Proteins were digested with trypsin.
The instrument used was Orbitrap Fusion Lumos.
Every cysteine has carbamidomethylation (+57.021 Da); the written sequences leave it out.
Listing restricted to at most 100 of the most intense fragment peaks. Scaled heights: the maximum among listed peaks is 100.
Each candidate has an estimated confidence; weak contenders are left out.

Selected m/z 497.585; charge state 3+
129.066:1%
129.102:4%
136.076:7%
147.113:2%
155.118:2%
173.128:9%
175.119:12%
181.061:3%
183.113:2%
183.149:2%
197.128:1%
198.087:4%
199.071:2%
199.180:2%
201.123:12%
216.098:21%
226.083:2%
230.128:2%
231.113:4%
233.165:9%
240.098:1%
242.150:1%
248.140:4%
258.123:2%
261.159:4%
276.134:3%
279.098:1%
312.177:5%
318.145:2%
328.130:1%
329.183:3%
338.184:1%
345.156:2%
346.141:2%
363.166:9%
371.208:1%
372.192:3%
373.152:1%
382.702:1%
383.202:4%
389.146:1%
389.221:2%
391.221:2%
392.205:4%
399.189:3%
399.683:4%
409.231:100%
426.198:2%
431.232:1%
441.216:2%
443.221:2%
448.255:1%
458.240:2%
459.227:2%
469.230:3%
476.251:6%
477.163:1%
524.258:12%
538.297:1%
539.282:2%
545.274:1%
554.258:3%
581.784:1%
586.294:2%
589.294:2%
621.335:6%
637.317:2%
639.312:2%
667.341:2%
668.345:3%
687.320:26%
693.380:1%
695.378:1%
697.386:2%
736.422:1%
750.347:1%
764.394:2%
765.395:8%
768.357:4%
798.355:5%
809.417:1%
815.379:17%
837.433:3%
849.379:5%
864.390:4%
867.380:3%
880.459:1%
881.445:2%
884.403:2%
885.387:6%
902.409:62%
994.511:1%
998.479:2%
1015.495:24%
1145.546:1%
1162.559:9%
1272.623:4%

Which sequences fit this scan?
LSQFLSQYDPHR
Estimated confidence: 99%

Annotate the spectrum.
409.231 y3 | 902.409 y7 | 687.320 y5 | 1015.495 y8 | 216.098 SQ internal | 815.379 y6 | 524.258 y4 | 175.119 y1 | 201.123 b2 | 363.166 SQF internal | 233.165 FL-CO internal | 173.128 a2 | 1162.559 y9 | 136.076 imm. Y | 885.387 y7-NH3 | 476.251 b4 | 312.177 y2 | 798.355 y6-NH3 | 392.205 y3-NH3 | 261.159 FL internal | 248.140 QF-CO internal | 1272.623 y10-H2O | 198.087 SQ-H2O internal | 399.683 y6-NH3^2+ | 329.183 b3 | 276.134 QF internal | 399.189 y6-H2O^2+ | 458.240 b4-H2O | 183.113 b2-H2O | 459.227 b4-NH3 | 389.221 QFL internal | 884.403 y7-H2O | 345.156 SQF-H2O internal | 998.479 y8-NH3 | 391.221 y3-H2O | 448.255 a4 | 1145.546 y9-NH3 | 279.098 YD internal | 581.784 y9^2+

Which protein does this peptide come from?
EF-hand domain-containing protein (g.40042, A0A1B6FG69, Cuerna arida), residues 199 to 210.

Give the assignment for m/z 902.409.
m/z 902.409 is y7: the last 7 residues (SQYDPHR), charge 1+.

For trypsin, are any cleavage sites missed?
None.